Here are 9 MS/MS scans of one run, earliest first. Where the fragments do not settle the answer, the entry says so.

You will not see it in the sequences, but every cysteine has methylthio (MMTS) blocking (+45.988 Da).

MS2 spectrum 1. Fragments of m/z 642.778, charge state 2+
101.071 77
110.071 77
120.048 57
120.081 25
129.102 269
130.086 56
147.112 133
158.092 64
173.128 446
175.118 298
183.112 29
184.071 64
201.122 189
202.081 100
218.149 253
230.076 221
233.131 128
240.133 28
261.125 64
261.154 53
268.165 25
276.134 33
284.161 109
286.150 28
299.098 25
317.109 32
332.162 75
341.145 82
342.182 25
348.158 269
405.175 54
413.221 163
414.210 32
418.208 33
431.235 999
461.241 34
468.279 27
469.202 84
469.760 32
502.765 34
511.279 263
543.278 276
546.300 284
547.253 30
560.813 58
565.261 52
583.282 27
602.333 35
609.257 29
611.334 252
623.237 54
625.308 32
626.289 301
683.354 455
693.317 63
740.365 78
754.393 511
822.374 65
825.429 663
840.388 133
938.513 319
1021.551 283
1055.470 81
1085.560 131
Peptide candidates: {"NDSQFQEW(diox)AK": "90%"}
Annotated peaks: y1 = 147.112, y2 = 218.149, y4 = 565.261, y5 = 693.317, y6 = 840.388, y8 = 1055.470, b2 = 230.076, b3 = 317.109, y1-H2O = 129.102, y1-NH3 = 130.086, y2-NH3 = 201.122, y3-H2O = 418.208, y4-H2O = 547.253, y6-H2O = 822.374, b3-H2O = 299.098, a2 = 202.081, Imm-Q = 101.071, Imm-F = 120.081

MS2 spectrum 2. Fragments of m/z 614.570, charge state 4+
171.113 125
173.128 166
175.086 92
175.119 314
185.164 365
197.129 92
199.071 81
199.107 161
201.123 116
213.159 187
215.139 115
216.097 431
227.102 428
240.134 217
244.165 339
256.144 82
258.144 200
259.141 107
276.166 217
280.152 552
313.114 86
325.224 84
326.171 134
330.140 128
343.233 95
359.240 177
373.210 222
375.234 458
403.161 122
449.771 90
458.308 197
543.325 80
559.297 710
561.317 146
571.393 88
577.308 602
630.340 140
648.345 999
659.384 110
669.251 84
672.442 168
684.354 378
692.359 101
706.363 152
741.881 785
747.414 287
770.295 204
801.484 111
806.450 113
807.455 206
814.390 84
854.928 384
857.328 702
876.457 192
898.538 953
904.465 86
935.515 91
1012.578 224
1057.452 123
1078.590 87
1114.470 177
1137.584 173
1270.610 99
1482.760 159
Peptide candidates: {"VLEKEKDHVEGFAPEVAW(ox)VTR": "75%"}
Annotated peaks: y1 = 175.119, y2 = 276.166, y3 = 375.234, y4 = 577.308, y5 = 648.345, y6 = 747.414, y7 = 876.457, b2 = 213.159, b9 = 1078.590, b12 2+ = 706.363, b13 = 1482.760, b13 2+ = 741.881, b15 2+ = 854.928, b16 2+ = 904.465, y2-NH3 = 259.141, y4-H2O = 559.297, y4-H2O 2+ = 280.152, y5-H2O = 630.340, a2 = 185.164, internal VA = 171.113, internal VT-CO = 173.128, internal PE-CO = 199.107, internal VT = 201.123, internal PE = 227.102, internal EK-H2O = 240.134, internal EK = 258.144, internal PEV = 326.171

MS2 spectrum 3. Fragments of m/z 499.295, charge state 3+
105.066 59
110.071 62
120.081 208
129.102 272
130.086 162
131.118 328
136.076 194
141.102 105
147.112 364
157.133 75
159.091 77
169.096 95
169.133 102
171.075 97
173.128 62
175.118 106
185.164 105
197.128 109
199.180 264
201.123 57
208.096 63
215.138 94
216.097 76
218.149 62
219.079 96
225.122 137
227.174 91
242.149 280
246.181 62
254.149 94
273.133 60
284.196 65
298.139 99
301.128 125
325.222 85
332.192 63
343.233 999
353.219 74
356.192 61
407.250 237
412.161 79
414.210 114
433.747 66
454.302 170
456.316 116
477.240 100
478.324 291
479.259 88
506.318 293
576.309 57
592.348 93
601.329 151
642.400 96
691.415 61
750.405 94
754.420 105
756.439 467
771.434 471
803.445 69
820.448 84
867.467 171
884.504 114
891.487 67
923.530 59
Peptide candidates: {"RLHVPAEVIFNAK selected as M+2": "99%"}
Annotated peaks: y1 = 147.112, y2 = 218.149, y3 = 332.192, y4 = 479.259, y5 = 592.348, y6 = 691.415, y7 = 820.448, y8 = 891.487, b3 = 407.250, b4 = 506.318, b7 = 803.445, y1-H2O = 129.102, y1-NH3 = 130.086, y2-NH3 = 201.123, b8-H2O = 884.504, a4 = 478.324, internal PAE = 298.139, Imm-H = 110.071, Imm-F = 120.081

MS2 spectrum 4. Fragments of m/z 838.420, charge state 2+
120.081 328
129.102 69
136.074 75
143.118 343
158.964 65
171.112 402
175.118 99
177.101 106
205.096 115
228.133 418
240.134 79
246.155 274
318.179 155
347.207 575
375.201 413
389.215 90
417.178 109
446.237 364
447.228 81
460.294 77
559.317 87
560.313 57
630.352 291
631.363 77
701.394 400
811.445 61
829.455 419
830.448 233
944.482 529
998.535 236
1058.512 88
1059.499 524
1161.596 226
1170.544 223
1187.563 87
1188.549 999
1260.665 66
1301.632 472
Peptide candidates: {"AVGFIEDN(deam)QAAIAEAR": "90%", "AVGFIEDNQ(deam)AAIAEAR": "5%"}
The doubt is over which residue is modified.
Annotated peaks for the first candidate: y1 = 175.118, y2 = 246.155, y4 = 446.237, y5 = 559.317, y6 = 630.352, y7 = 701.394, y8 = 829.455, y9 = 944.482, y10 = 1059.499, y11 = 1188.549, b2 = 171.112, b3 = 228.133, b4 = 375.201, b13 = 1301.632, y8-H2O = 811.445, y11-H2O = 1170.544, a2 = 143.118, a4 = 347.207, internal GF-CO = 177.101, internal GF = 205.096, internal GFI = 318.179, Imm-F = 120.081

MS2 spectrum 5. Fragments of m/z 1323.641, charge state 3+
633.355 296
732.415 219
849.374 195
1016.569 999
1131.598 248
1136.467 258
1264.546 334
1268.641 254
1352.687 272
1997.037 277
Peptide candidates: {"YPTAGSSANSEAQPFYVNSPYGINLAHN(deam)GNLVNTASLK selected as M+1": "55%"}
Annotated peaks: y6 = 633.355, y7 = 732.415, y10 = 1016.569, y11 = 1131.598, y12 = 1268.641, y19 = 1997.037, y25 2+ = 1352.687, b9 = 849.374, b12 = 1136.467, b13 = 1264.546

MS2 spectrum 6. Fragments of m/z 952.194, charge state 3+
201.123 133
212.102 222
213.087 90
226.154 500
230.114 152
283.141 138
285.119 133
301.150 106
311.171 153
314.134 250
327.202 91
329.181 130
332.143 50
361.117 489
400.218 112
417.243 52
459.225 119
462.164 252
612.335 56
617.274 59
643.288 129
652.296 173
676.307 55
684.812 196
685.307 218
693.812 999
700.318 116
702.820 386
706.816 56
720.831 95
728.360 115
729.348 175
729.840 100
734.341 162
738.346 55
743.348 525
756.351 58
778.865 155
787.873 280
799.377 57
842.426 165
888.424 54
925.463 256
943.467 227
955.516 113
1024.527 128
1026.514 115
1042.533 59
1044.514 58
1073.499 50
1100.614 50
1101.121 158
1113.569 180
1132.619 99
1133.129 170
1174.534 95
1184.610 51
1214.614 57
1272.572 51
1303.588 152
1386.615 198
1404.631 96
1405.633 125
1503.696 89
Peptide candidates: {"QTVFLPM(ox)VGLVDPDKLKPNDLVGVNK selected as M+2": "60%"}
Annotated peaks: y4 = 417.243, y9 = 955.516, y21 2+ = 1132.619, b2 = 230.114, b3 = 329.181, y4-NH3 = 400.218, y21-CH4SO 2+ = 1100.614, b2-H2O = 212.102, b2-NH3 = 213.087, b3-H2O = 311.171, b4-NH3 = 459.225, y21-CH4SO 2+ iso1 = 1101.121, y21 2+ iso1 = 1133.129

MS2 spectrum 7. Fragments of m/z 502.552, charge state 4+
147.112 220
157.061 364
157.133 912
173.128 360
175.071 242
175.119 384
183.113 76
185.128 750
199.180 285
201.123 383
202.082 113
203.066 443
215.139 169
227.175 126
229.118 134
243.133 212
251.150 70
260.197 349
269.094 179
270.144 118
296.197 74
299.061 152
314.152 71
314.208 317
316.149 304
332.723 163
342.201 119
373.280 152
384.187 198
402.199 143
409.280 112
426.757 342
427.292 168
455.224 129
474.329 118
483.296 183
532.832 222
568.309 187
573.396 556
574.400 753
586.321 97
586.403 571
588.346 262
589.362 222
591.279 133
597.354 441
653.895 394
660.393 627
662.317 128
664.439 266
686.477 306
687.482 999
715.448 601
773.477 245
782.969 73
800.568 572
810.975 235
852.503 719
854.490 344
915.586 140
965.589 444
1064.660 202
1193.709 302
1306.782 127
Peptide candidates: {"IALSGGSLIEVLHEGLLKR selected as M+2": "99%"}
Annotated peaks: y1 = 175.119, y5 = 586.403, y6 = 715.448, y7 = 852.503, y7 2+ = 426.757, y8 = 965.589, y8 2+ = 483.296, y9 = 1064.660, y9 2+ = 532.832, y10 = 1193.709, y10 2+ = 597.354, y11 = 1306.782, y11 2+ = 653.895, y15 2+ = 810.975, y16 2+ = 854.490, b2 = 185.128, b7 = 586.321, y10-H2O 2+ = 588.346, b7-H2O = 568.309, a2 = 157.133, internal LS-CO = 173.128, internal LS-H2O = 183.113, internal LI-CO = 199.180, internal LS = 201.123, internal SGG = 202.082, internal IE-CO = 215.139, internal LI = 227.175, internal EV = 229.118, internal IE = 243.133, internal LH = 251.150, internal SLI-H2O = 296.197, internal SLI = 314.208, internal IEV = 342.201

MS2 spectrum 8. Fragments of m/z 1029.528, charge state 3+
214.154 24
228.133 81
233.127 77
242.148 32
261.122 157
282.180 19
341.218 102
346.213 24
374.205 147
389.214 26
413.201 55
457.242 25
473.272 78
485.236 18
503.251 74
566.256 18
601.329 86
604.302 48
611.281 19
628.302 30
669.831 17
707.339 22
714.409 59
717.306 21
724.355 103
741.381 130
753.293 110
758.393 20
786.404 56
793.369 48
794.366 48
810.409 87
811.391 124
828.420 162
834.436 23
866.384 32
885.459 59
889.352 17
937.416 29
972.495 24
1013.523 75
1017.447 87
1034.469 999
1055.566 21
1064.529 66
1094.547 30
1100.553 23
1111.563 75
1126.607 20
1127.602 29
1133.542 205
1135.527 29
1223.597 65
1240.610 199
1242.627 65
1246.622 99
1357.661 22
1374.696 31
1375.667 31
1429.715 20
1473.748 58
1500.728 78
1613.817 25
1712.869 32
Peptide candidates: {"IANQSNLSPSVEPYIVQLVPAICTNAGNK": "99%"}
Annotated peaks: y4 = 389.214, y5 = 503.251, y6 = 604.302, y7 = 753.293, y8 = 866.384, y9 = 937.416, y10 = 1034.469, y11 = 1133.542, y12 = 1246.622, y13 = 1374.696, y14 = 1473.748, b6 = 628.302, b7 = 741.381, b8 = 828.420, b11 = 1111.563, b12 = 1240.610, b14 = 1500.728, b15 = 1613.817, b16 = 1712.869, y10-NH3 = 1017.447, y13-NH3 = 1357.661, b6-NH3 = 611.281, b7-NH3 = 724.355, b8-H2O = 810.409, b8-NH3 = 811.391, b11-NH3 = 1094.547, b12-NH3 = 1223.597, internal QL-CO = 214.154, internal NL = 228.133, internal PY-CO = 233.127, internal QL = 242.148, internal PY = 261.122, internal PAI = 282.180, internal IVQ = 341.218, internal PYI = 374.205, internal PSVE = 413.201, internal PYIV = 473.272, internal PYIVQ = 601.329

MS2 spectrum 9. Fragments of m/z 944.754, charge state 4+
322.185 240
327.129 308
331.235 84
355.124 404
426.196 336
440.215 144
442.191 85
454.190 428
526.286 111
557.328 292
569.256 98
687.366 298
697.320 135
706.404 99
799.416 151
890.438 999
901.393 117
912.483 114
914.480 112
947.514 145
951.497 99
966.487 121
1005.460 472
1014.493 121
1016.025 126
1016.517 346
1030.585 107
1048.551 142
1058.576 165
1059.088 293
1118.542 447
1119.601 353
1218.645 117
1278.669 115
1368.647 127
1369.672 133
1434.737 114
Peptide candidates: {"IREDSANDLLELTFKDAVPVLTDVATDFKPELAK selected as M+2": "90%"}
Annotated peaks: y3 = 331.235, y5 = 557.328, y8 = 947.514, y9 = 1048.551, y10 = 1119.601, y13 = 1434.737, y29 3+ = 1058.576, b8 = 901.393, b9 = 1014.493, b12 = 1369.672, b17 2+ = 966.487, b18 2+ = 1016.025, b23 2+ = 1278.669, b8-H2O 2+ = 442.191, internal PVLTD = 526.286, b18 2+ iso1 = 1016.517

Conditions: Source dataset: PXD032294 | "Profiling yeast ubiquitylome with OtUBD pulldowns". Source organism: Saccharomyces cerevisiae. Protein digestion was performed with trypsin. The experiment used Q Exactive as its mass spectrometer.